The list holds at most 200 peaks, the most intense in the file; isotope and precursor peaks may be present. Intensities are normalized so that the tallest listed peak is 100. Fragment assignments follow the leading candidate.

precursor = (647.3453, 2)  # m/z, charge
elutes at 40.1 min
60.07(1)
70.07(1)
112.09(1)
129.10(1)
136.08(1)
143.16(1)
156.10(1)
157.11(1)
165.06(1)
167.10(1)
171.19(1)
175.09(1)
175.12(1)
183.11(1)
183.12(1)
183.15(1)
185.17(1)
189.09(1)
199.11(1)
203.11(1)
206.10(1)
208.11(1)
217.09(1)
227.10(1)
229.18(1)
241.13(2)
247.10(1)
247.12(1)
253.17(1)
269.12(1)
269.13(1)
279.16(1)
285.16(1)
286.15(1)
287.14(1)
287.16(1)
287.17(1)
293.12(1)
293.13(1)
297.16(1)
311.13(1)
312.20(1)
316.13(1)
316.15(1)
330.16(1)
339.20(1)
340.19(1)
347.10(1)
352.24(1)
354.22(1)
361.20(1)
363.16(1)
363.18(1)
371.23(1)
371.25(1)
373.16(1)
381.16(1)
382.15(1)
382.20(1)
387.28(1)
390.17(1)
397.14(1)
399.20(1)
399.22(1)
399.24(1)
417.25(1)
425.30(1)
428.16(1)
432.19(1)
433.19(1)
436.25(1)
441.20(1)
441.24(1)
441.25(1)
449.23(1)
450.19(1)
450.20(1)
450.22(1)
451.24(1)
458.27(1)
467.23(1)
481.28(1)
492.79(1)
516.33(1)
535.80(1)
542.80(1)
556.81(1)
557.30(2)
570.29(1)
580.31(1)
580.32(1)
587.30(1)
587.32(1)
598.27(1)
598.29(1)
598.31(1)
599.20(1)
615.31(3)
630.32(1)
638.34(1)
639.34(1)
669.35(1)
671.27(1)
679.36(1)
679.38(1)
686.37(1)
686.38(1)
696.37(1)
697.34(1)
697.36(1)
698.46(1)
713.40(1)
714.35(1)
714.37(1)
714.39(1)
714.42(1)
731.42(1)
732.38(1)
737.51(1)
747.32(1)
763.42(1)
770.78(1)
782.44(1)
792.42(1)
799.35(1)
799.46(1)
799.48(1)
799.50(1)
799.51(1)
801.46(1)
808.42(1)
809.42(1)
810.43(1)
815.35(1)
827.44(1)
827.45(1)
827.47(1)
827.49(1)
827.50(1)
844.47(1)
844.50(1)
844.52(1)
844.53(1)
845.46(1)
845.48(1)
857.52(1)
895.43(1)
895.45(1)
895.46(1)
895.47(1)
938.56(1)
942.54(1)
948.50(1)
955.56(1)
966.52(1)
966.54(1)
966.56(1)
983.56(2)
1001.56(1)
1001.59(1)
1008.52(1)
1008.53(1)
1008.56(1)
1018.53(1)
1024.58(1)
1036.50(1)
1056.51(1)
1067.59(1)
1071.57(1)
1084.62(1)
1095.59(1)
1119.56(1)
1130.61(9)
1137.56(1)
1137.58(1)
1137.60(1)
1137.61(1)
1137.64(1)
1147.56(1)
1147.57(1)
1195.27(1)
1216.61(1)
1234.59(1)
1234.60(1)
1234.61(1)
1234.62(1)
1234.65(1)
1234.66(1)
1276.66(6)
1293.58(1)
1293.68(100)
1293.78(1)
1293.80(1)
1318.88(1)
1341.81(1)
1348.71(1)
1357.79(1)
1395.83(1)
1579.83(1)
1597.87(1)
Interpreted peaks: 311.13 y2, 467.23 y3, 580.31 y4, 679.38 y5, 340.19 y5^2, 808.42 y6, 895.45 y7, 1008.53 y8, 1137.58 y9, 286.15 b2, 399.24 b3, 615.31 b5, 714.37 b6, 827.47 b7, 983.56 b8, 556.81 b9^2, 293.12 y2-H2O, 450.20 y3-NH3, 1119.56 y9-H2O, 269.13 b2-NH3, 382.20 b3-NH3, 598.29 b5-NH3, 696.37 b6-H2O, 697.36 b6-NH3, 966.54 b8-NH3, 1095.59 b9-NH3, 371.23 a3, 587.32 a5, 686.38 a6, 799.46 a7, 955.56 a8, 638.34 parent-H2O^2, 1293.68 parent, 136.08 immonium Y, 287.16 b2 M+1, 809.42 y6 M+1, 810.43 y6 M+2
Peptide candidates:
- RELSEVLREY (prob. 90%)
Chemical formula: C56H92N16O19
Monoisotopic mass: 1292.6725 Da
Precursor error: +2.8 ppm
Cleavages seen: 9 of 9
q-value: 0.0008
From protein: Transmembrane protein 41A (TMEM41A, Q96HV5)
Observed mass: 1292.676 Da
Residues the ladder does not order: none

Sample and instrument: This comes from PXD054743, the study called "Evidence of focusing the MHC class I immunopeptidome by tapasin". The biological material was derived from Homo sapiens. Recorded for this sample: strain: LCL 721.220; material: B-lymphoblast cell line; genotype: HLA-B*44:02 with tapasin; extract: MHC class I immunoaffinity purified peptides, acid eluted; fraction: 8. Which protease was used? None; the peptides were measured undigested. What were the spectra measured on? TripleTOF 5600.